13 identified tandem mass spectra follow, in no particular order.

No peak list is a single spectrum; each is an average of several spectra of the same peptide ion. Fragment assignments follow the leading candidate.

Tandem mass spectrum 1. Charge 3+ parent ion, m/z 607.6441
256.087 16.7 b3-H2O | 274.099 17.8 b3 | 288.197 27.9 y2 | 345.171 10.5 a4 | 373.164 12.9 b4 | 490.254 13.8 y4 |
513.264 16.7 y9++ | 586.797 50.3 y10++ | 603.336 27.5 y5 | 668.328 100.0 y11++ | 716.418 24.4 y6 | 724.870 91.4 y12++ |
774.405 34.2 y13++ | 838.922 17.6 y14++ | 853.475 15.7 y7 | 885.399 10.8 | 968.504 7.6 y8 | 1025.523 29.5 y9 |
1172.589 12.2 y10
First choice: GSEVIYFGDHLLSDLR - very high, 99%

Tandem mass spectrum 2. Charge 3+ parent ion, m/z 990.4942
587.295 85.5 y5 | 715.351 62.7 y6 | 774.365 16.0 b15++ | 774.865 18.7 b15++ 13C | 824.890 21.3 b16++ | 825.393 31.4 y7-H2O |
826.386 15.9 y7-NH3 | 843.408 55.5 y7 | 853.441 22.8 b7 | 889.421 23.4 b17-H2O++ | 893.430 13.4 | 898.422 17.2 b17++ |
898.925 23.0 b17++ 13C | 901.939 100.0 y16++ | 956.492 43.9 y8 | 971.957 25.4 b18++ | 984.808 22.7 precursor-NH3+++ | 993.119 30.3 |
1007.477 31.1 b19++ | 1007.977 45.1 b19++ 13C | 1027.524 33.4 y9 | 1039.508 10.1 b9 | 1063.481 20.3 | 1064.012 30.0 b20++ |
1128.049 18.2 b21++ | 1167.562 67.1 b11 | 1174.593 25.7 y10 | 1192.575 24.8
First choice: FENLHLVGEGAPPDATFFALQQPDLDK - high, 90%

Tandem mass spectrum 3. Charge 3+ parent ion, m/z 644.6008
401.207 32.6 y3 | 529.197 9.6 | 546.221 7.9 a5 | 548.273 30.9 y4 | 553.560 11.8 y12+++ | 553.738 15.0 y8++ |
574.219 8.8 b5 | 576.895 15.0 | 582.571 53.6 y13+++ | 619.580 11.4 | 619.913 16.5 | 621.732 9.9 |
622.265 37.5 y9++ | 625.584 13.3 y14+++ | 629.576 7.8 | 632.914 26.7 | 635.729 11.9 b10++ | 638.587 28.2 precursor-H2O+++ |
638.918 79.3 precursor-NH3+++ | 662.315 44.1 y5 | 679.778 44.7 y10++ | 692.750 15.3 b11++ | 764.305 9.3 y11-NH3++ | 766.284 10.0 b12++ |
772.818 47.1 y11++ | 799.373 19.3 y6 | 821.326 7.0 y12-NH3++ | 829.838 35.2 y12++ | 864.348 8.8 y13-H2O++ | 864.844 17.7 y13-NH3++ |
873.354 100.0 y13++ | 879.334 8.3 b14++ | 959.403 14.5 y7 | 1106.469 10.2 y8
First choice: GESNWDHFC(+57.02)HNFPER - very high, 99%

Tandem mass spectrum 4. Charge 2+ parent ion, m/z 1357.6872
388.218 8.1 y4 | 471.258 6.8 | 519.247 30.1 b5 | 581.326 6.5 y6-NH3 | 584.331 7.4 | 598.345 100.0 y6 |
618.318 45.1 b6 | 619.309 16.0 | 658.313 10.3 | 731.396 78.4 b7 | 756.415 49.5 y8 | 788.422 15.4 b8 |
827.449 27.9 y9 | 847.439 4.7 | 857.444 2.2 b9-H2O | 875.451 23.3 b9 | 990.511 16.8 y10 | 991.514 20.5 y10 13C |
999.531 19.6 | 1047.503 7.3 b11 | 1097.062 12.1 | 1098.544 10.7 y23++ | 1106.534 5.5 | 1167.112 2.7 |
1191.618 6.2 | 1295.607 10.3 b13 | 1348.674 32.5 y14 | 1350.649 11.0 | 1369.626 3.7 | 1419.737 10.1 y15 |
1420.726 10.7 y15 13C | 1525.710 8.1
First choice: FSANVVLGSGDTFAGTSLYAGTPLGPSK - high, 90%

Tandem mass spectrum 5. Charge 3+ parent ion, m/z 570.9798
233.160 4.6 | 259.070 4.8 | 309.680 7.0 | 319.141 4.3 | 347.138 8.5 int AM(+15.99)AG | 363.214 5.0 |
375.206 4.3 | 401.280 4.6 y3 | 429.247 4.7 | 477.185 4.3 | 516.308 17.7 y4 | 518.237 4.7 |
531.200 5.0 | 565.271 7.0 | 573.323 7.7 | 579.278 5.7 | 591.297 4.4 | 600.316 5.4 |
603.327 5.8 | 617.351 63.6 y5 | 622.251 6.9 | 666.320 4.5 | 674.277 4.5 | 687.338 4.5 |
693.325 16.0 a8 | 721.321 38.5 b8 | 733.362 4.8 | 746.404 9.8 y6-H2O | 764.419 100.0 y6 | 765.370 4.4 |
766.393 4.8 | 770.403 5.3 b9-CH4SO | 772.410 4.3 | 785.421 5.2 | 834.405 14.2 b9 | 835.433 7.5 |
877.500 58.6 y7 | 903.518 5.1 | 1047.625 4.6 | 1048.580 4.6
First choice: FAM(+15.99)AGVAGILFTDLLR - high, 90%

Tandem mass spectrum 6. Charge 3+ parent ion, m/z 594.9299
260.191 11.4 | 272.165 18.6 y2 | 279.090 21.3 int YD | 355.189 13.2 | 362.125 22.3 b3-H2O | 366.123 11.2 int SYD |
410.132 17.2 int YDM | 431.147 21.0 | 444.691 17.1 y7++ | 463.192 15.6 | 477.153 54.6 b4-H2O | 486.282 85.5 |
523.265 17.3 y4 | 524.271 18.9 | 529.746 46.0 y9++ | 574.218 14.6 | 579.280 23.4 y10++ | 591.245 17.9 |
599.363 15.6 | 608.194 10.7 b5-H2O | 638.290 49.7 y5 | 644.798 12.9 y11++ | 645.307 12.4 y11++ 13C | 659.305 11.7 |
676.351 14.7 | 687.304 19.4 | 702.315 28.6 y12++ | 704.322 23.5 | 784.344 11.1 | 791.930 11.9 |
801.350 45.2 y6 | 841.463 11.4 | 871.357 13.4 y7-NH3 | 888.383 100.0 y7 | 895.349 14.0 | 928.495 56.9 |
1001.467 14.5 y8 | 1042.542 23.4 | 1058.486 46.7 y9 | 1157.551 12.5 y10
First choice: ESYDMVGISYDNHPR - very high, 99%

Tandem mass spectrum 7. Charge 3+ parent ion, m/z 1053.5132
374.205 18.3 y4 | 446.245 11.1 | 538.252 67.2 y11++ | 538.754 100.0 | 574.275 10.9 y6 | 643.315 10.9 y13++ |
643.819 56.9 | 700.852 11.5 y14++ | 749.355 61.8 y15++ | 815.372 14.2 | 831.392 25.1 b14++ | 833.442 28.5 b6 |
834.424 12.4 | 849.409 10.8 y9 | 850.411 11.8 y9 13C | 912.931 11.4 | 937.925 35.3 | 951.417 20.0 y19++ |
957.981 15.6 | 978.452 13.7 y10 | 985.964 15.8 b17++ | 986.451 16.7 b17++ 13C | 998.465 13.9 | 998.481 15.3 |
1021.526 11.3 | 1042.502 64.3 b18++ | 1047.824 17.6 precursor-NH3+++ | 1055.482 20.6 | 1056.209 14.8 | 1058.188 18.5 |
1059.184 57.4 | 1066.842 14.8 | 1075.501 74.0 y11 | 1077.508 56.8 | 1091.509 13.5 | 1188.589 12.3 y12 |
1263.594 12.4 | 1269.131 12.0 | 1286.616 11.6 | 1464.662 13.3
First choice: FLWVMRPDIVSSDDPDPLPEGFAEAAAGR - high, 90%

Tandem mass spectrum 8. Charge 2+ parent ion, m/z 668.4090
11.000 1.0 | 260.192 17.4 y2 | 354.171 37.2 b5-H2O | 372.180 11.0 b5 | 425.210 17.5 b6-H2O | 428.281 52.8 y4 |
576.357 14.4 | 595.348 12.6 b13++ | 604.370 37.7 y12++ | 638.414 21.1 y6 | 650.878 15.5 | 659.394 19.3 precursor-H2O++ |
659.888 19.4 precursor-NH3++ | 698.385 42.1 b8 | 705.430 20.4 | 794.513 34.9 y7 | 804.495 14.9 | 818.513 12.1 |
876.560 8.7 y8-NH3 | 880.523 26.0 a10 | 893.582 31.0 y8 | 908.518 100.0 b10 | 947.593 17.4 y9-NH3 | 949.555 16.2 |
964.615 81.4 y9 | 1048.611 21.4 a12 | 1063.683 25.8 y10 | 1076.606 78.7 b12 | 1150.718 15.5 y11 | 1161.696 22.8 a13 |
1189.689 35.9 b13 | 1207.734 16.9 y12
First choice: GAGSVAVRPLPALK - very high, 99%

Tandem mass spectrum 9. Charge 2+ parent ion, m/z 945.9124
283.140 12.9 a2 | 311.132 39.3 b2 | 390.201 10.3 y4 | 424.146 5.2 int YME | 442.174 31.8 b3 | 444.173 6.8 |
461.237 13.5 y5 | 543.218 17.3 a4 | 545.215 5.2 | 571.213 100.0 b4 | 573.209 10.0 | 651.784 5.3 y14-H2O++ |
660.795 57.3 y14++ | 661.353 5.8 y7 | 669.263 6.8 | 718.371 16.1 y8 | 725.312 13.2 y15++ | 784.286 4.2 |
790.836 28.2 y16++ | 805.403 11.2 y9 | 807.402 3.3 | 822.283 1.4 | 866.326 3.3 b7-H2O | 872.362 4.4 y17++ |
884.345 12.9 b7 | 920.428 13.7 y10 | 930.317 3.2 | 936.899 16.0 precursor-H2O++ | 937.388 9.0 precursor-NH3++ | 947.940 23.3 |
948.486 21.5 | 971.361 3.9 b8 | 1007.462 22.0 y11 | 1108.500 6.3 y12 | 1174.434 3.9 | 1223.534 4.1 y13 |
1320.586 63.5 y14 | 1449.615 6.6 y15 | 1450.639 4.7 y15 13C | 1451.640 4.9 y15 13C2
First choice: FYMEPDTSDSGSLASGAR - very high, 99%

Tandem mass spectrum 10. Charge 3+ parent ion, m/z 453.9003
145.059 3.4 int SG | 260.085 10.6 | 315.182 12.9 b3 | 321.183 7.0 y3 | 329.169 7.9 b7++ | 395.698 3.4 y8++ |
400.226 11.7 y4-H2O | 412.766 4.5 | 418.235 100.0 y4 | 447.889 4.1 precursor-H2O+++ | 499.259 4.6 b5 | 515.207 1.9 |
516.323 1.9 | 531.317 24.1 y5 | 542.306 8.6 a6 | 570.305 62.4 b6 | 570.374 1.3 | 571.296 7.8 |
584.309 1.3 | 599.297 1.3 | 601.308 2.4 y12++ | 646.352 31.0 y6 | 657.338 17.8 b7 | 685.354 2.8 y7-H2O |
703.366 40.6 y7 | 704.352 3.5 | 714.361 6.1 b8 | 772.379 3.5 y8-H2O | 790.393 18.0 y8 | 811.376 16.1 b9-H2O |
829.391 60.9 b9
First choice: GTRPSASGDLPSSK - very high, 99%

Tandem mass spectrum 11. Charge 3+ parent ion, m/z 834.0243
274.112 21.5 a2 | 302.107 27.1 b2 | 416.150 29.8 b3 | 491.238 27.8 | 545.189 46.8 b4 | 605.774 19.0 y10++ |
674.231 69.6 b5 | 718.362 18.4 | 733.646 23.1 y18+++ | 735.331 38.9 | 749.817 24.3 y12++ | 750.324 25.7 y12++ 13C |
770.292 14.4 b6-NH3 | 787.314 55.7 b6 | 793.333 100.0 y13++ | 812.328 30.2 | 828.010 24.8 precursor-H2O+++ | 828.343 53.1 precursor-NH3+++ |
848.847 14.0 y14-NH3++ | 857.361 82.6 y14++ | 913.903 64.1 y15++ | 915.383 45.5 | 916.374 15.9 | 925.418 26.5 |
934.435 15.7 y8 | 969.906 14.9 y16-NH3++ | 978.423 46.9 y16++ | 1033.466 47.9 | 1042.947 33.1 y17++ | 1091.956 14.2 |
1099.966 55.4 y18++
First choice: DWNEELQSC(+57.02)QEFPHGNPQER - high, 90%

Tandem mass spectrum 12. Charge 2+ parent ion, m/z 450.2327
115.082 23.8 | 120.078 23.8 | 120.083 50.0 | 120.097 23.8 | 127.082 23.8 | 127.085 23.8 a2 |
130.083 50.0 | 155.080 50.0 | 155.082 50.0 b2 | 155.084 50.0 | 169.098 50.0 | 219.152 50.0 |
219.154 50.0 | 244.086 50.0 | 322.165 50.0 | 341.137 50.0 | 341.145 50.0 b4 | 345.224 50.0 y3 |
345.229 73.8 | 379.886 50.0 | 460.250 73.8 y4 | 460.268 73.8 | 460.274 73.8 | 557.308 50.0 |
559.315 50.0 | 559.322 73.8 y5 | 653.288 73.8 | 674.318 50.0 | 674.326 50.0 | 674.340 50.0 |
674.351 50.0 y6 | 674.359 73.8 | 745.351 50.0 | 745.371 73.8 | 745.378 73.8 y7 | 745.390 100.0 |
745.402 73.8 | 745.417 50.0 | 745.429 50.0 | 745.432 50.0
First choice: GPADVDGLR - very high, 99%

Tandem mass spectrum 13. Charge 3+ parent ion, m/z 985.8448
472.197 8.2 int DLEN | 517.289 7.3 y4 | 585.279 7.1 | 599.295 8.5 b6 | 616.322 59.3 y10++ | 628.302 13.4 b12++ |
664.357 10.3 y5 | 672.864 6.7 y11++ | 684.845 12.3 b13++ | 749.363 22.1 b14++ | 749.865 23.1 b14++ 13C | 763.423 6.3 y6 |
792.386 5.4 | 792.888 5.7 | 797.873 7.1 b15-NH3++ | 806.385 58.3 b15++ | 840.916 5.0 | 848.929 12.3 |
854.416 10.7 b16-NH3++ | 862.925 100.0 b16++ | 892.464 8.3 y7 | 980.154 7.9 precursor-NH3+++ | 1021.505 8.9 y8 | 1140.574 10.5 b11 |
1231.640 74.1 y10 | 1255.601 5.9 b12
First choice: GGLEEIKNEAVDLENIPIEEVFEQLK - high, 90%

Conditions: Sampled organism(s): Zea mays. Peptides were fragmented with CID.